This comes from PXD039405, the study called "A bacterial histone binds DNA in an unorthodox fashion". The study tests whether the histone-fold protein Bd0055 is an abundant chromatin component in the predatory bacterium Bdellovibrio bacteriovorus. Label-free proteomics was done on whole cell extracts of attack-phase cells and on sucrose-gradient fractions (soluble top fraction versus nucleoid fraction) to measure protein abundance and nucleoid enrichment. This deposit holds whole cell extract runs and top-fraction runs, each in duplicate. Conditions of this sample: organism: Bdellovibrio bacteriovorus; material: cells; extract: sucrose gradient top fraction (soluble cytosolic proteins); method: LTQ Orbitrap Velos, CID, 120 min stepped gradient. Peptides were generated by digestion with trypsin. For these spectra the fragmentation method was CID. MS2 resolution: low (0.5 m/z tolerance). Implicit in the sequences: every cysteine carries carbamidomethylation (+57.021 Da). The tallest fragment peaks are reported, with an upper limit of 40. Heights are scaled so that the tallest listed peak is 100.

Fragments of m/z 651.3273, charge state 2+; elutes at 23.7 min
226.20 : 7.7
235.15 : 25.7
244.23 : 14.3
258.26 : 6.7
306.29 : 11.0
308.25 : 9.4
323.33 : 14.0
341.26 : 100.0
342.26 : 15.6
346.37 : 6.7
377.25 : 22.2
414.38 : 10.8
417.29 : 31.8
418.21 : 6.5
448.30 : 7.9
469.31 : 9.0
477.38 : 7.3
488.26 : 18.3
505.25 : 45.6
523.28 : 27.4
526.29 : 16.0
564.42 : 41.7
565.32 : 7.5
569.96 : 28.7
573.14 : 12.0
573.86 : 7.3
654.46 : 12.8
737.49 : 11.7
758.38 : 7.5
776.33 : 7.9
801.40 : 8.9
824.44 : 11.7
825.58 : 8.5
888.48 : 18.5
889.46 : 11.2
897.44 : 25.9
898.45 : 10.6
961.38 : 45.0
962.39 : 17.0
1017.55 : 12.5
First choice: VGQESM[+15.9949]GAGKPPK (confidence 0.99)
Intensity explained: 49%; Bond coverage: 8 of 12; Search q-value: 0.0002; Taxon: Bdellovibrio bacteriovorus; Measured neutral mass: 1300.640 Da; Stretches of unproven order: V1-Q3, G7-A8, P12-K13
Peak identities: 244.23 [y2], 341.26 [y3], 469.31 [y4], 526.29 [y5], 654.46 [y7], 801.40 [y8], 888.48 [y9], 1017.55 [y10], 414.38 [b4], 776.33 [b8], 961.38 [b10], 226.20 [y2-H2O], 323.33 [y3-H2O], 564.42 [y11-H2O²⁺], 758.38 [b8-H2O], 889.46 [y9 iso1], 962.39 [b10 iso1]